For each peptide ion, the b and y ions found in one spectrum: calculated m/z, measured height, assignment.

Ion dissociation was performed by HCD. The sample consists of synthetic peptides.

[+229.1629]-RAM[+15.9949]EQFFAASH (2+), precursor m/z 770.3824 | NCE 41
  m/z 156.077 I 1.00 "y1+"
  m/z 243.109 I 0.31 "y2+"
  m/z 314.146 I 0.07 "y3+"
  m/z 385.183 I 0.03 "y4+"
  m/z 386.271 I 0.06 "b1+"
  m/z 431.226 I 0.05 "b5++"
  m/z 457.308 I 0.02 "b2+"
  m/z 504.760 I 0.05 "b6++"
  m/z 578.295 I 0.03 "b7++"
  m/z 861.445 I 0.01 "b5+"
  m/z 1008.513 I 0.01 "b6+"

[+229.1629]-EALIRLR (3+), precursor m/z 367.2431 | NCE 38
  m/z 175.119 I 0.59 "y1+"
  m/z 222.656 I 0.03 "y3++"
  m/z 279.198 I 0.04 "y4++"
  m/z 288.203 I 0.28 "y2+"
  m/z 335.740 I 0.04 "y5++"
  m/z 359.213 I 0.65 "b1+"
  m/z 371.258 I 0.22 "y6++"
  m/z 406.763 I 0.06 "b5++"
  m/z 430.250 I 1.00 "b2+"
  m/z 444.304 I 0.03 "y3+"
  m/z 543.334 I 0.40 "b3+"
  m/z 557.388 I 0.02 "y4+"
  m/z 656.418 I 0.04 "b4+"
  m/z 670.472 I 0.01 "y5+"
  m/z 741.509 I 0.03 "y6+"

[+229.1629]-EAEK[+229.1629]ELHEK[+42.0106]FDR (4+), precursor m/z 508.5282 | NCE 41
  m/z 175.119 I 0.42 "y1+"
  m/z 290.146 I 0.06 "y2+"
  m/z 304.164 I 0.01 "y4++"
  m/z 359.213 I 0.07 "b1+"
  m/z 430.250 I 0.08 "b2+"
  m/z 432.583 I 0.03 "b7+++"
  m/z 437.214 I 0.36 "y3+"
  m/z 458.779 I 0.30 "b4++"
  m/z 475.598 I 0.02 "b8+++"
  m/z 493.756 I 0.04 "y7++"
  m/z 523.300 I 1.00 "b5++"
  m/z 532.300 I 0.06 "b9+++"
  m/z 559.292 I 0.08 "b3+"
  m/z 579.842 I 0.40 "b6++"
  m/z 607.320 I 0.27 "y4+"
  m/z 619.665 I 0.04 "b11+++"
  m/z 648.372 I 0.07 "b7++"
  m/z 712.893 I 0.04 "b8++"
  m/z 736.362 I 0.41 "y5+"
  m/z 873.421 I 0.09 "y6+"
  m/z 986.505 I 0.01 "y7+"
  m/z 1045.593 I 0.01 "b5+"
  m/z 1115.548 I 0.01 "y8+"